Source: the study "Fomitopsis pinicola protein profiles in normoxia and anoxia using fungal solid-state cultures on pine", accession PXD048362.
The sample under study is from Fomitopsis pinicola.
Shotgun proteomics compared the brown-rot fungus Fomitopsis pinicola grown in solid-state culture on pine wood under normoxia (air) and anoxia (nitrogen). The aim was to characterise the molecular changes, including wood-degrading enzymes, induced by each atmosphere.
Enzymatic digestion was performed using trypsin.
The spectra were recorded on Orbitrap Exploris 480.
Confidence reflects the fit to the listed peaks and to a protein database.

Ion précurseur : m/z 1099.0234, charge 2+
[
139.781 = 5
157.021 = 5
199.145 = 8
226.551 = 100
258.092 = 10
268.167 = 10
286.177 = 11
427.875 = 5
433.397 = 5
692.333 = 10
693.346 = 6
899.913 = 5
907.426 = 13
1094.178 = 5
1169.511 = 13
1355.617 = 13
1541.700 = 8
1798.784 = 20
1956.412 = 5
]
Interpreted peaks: 692.333 -> y5, 907.426 -> y7, 1169.511 -> y9, 1355.617 -> y11, 1541.700 -> y12, 1798.784 -> y14, 899.913 -> y14^2+, 199.145 -> b2, 286.177 -> b3, 268.167 -> b3-H2O, 258.092 -> internal PC[Carbamidomethyl]
Assignment: VVSLPC[Carbamidomethyl]WSVFDSQPQEYR - 90%
Modified residues: carbamidomethylation on C6
Chemical formula: C99H145N25O30S
Calculated monoisotopic mass: 2196.0310 Da
Mass error: +0.6 ppm
Bonds covered: 8 of 17
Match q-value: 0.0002
Protein match: Transketolase (FOMPIDRAFT_1056926, S8EL82)
Measured neutral mass: 2196.032 Da
Stretches of unproven order: P5-C6, S8-V9, F10-D11, S12-Q13, P14-R18